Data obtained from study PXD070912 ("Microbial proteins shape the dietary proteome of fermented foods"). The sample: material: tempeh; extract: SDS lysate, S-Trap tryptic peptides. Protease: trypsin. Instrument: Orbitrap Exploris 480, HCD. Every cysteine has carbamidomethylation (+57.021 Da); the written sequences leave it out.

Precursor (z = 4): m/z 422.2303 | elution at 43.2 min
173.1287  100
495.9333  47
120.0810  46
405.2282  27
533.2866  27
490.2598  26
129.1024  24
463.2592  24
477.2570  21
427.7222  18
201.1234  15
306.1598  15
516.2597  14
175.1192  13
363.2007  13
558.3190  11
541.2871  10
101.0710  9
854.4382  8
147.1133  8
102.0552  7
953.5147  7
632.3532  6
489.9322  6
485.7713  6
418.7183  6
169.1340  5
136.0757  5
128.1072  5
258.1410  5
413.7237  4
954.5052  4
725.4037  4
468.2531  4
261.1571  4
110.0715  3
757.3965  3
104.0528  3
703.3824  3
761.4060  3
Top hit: SIPVRKEDEVQVMR
ID confidence: 99%
Monoisotopic mass: 1684.8930 Da | Precursor mass error: -0.6 ppm | Explained intensity: 54% | Bonds covered: 7 of 13 | Precursor neutral mass: 1684.892 Da | Residues whose order the peaks leave open: S1-I2, P3-D8
Labelled peaks: y1 175.1192, y2 306.1598, y3 405.2282, y4 533.2866, y5 632.3532, y12^3 495.9333, b2 201.1234, b8^2 463.2592, y4-NH3 516.2597, a2 173.1287, imm Q 101.0710, imm E 102.0552, imm M 104.0528